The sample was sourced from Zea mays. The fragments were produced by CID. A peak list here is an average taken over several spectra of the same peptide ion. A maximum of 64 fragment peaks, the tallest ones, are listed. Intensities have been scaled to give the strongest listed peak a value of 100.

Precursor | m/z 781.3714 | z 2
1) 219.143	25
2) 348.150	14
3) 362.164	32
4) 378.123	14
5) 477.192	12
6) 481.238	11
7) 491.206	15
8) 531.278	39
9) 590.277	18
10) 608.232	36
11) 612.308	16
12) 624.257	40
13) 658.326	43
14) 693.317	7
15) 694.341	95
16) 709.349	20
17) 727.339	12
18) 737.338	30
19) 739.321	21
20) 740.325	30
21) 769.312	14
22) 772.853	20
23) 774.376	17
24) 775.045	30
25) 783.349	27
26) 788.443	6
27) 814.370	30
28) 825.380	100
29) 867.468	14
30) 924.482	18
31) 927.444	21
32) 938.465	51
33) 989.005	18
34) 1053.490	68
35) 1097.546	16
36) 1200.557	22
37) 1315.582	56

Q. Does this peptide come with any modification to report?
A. The answer is no.

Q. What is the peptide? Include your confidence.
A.
* FVDFDLMYEQVR, almost certain, 99%

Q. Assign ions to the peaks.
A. 219.143 a2, 362.164 b3, 378.123 int(DFD), 477.192 int(VDFD), 491.206 int(DFDL), 531.278 y4, 624.257 b5, 694.341 y5, 709.349 a6, 737.338 b6, 772.853 prec-17^2, 825.380 y6, 938.465 y7, 1053.490 y8, 1200.557 y9, 1315.582 y10

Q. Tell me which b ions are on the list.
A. b3, b5 and b6.